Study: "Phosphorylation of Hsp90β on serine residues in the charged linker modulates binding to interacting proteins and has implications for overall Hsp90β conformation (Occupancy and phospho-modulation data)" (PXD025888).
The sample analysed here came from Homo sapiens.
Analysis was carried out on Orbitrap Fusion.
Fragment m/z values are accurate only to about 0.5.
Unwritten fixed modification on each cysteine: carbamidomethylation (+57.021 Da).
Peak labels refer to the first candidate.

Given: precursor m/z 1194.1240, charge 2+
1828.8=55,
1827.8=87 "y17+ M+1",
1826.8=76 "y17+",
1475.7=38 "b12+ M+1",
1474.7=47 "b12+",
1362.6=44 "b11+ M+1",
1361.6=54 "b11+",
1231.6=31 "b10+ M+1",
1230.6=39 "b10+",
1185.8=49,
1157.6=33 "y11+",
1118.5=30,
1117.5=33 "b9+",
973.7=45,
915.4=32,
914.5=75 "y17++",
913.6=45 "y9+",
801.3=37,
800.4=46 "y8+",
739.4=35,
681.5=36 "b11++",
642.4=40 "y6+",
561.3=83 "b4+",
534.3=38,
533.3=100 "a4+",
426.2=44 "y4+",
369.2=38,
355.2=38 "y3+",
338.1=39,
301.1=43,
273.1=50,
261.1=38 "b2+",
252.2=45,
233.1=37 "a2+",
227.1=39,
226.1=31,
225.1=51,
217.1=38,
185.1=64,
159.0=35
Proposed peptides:
1) IFYHPETTQLMILSASEATVK(+8.01), confident, 99%
PTMs: a heavy SILAC label on K21 | Molecular formula: C102[13C]6H171N23[15N]2O33S | Calculated monoisotopic mass: 2386.2334 Da | Bonds covered: 10 of 20 | Measured neutral mass: 2386.233 Da | Order not shown by the fragments: I1-F2, Y3-H4, P5-Q9, S14-A15, S16-E17, T19-K21